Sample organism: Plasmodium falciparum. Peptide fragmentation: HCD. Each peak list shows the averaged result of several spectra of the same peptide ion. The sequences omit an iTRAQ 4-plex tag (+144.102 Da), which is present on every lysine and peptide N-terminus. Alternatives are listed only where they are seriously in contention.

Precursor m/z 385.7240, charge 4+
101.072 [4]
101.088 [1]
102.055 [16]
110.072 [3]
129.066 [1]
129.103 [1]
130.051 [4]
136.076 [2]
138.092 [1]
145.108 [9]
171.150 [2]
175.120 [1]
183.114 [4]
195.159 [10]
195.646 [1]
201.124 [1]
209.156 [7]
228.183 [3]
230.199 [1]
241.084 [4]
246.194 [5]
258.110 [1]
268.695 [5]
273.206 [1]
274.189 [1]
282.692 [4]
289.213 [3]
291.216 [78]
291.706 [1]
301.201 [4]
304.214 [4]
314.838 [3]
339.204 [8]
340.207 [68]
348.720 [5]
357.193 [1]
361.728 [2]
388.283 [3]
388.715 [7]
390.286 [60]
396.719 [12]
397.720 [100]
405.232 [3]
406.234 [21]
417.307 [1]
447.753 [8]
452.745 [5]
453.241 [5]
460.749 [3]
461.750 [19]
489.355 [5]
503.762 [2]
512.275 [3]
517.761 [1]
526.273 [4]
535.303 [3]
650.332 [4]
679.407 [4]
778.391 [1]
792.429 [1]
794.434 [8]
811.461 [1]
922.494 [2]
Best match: KFDDQEVVK
ID confidence: 99%
Elemental formula: C61[13C]9H114N15[15N]3O20; Calculated monoisotopic mass: 1538.8670 Da
Peak annotations:
101.072 [4] imm. Q
101.088 [1] ?
102.055 [16] imm. E
110.072 [3] ?
129.066 [1] ?
129.103 [1] ?
130.051 [4] ?
136.076 [2] ?
138.092 [1] ?
145.108 [9] intact tag
171.150 [2] ?
175.120 [1] ?
183.114 [4] ?
195.159 [10] ?
195.646 [1] y2++
201.124 [1] ?
209.156 [7] b1++
228.183 [3] ?
230.199 [1] ?
241.084 [4] ?
246.194 [5] ?
258.110 [1] int(QE)
268.695 [5] ?
273.206 [1] y1-H2O
274.189 [1] y1-NH3
282.692 [4] b2++
289.213 [3] ?
291.216 [78] y1
291.706 [1] ?
301.201 [4] ?
304.214 [4] ?
314.838 [3] ?
339.204 [8] ?
340.207 [68] b3++
348.720 [5] ?
357.193 [1] ?
361.728 [2] ?
388.283 [3] ?
388.715 [7] b4-H2O++
390.286 [60] y2
396.719 [12] ?
397.720 [100] b4++
405.232 [3] ?
406.234 [21] ?
417.307 [1] b1
447.753 [8] ?
452.745 [5] b5-H2O++
453.241 [5] b5-NH3++
460.749 [3] ?
461.750 [19] b5++
489.355 [5] y3
503.762 [2] ?
512.275 [3] ?
517.761 [1] b6-NH3++
526.273 [4] b6++
535.303 [3] ?
650.332 [4] ?
679.407 [4] b3
778.391 [1] ?
792.429 [1] ?
794.434 [8] b4
811.461 [1] ?
922.494 [2] b5